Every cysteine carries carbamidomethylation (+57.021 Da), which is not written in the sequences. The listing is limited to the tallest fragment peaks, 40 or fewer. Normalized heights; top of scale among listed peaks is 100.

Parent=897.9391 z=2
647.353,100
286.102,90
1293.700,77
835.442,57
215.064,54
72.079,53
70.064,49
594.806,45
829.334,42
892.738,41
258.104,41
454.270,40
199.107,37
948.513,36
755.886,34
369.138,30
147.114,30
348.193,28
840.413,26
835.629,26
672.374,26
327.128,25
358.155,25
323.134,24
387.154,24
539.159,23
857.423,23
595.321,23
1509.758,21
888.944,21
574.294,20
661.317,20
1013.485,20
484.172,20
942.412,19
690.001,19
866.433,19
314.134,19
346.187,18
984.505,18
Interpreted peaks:
mz,ion
70.064,immonium P
147.114,y1
199.107,int(PT)
215.064,b2
258.104,a3
286.102,b3
314.134,int(TDP)
369.138,b4-18
387.154,b4
454.270,y4
484.172,b5-18
647.353,y11^2
672.374,y6
829.334,b8-18
835.442,y7
888.944,p-18^2
942.412,b9-18
948.513,y8
1293.700,y11
1509.758,y13
Potential peptides:
1) [+27.9949]-EGATDPTFIYFAHGLK: very likely
Modified residues: formylation on the N-terminus
Formula: C84H119N19O25
Mass error: +0.7 ppm
Share of listed intensity explained: 61%
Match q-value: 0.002
Measured neutral mass: 1793.864 Da
Residues whose order the peaks leave open: E1-G2, P6-F8, F11-A12, H13-L15

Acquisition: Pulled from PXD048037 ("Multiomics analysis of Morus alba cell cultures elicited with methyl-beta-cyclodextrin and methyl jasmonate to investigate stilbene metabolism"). organism=Morus alba. Recorded for this sample: material: suspension culture cells; extract: total protein, phenol extraction, tryptic digest. Cleaved with trypsin. How were the spectra acquired? On 6550 iFunnel Q-TOF LC/MS, using CID.